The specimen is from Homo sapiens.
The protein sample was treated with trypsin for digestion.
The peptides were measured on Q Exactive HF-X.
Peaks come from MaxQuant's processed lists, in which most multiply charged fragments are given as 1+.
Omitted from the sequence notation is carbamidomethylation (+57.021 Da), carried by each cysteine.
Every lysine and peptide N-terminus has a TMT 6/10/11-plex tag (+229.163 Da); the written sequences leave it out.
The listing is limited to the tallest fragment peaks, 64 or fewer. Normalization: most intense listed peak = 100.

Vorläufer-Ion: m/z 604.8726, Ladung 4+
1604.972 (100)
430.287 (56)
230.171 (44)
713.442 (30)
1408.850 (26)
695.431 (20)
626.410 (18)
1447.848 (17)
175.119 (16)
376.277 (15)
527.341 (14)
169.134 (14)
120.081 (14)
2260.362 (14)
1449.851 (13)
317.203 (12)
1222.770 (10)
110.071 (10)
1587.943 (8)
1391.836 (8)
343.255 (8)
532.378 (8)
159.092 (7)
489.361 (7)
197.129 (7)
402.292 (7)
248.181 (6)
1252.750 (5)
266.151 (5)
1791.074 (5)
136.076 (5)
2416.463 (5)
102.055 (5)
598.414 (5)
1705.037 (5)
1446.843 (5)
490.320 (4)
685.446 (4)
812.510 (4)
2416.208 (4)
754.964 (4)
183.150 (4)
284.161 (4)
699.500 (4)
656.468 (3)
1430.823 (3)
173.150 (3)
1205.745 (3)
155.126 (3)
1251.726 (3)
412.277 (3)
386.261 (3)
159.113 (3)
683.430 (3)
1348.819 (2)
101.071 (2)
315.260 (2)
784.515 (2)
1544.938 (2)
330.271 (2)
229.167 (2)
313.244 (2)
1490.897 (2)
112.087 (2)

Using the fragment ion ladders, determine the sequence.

A precursor at m/z 604.8726 with charge 4+ means a neutral mass of 2415.461 Da.

y series (read from the C-terminus; start 19.018, water plus a proton):
y1 175.119: +156.101 = R
y2 532.378: +357.259 = K(+229.16)
y ion 1222.770: +690.392 = a stretch that the mass alone does not identify
y ion 1408.850: +186.080 = W
y ion 1604.972: +196.122 = tentatively P + V, order unknown
y ion 1791.074: +186.102 = tentatively S + V, order unknown
Remaining mass between the last y ion and MH+: 625.39 = a stretch that the mass alone does not identify

b ions read from the N-terminal end; the starting point is a proton (1.007):
b1 317.203: +316.196 = S with the terminal +229.16
b2 430.287: +113.084 = L/I
b3 527.341: +97.054 = P
b4 626.410: +99.069 = V
b5 713.442: +87.032 = S
b6 812.510: +99.068 = V
b ion 1251.726: +439.216 = a stretch that the mass alone does not identify

The complement of y 1222.770 lies 57.02 from b 1251.726: G
The complement of y 532.378 lies 633.37 from b 1251.726: a stretch that the mass alone does not identify

What the steps support is SLPVSV{196.122}WG{633.37}KR; they leave the rest open. Mass does not tell L from I, so L stands for either.

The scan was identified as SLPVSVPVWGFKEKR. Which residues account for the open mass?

196.122: PV, 196.121 by calculation
633.37: FK(+229.16)E, 633.369 by calculation
Whole peptide: calculated 2415.461 Da, measured 2415.461.

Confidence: 99%
Peak annotations: immonium E = 102.055, immonium R-17 = 112.087, immonium F = 120.081, immonium W = 159.092, internal PV-28 = 169.134, y1 = 175.119, internal PV = 197.129, intact tag = 230.171, internal PVS-18 = 266.151, internal PVS = 284.161, b1 = 317.203, a2 = 402.292, b2-18 = 412.277, b2 = 430.287, b3 = 527.341, y2 = 532.378, a4 = 598.414, b4 = 626.410, a5 = 685.446, b5-18 = 695.431, b5 = 713.442, a6 = 784.515, b6 = 812.510, y6-17 = 1205.745, y6 = 1222.770, b10 = 1251.726, y7 = 1408.850, y8-17 = 1490.897, y9-17 = 1587.943, y9 = 1604.972, y11 = 1791.074, prec = 2416.463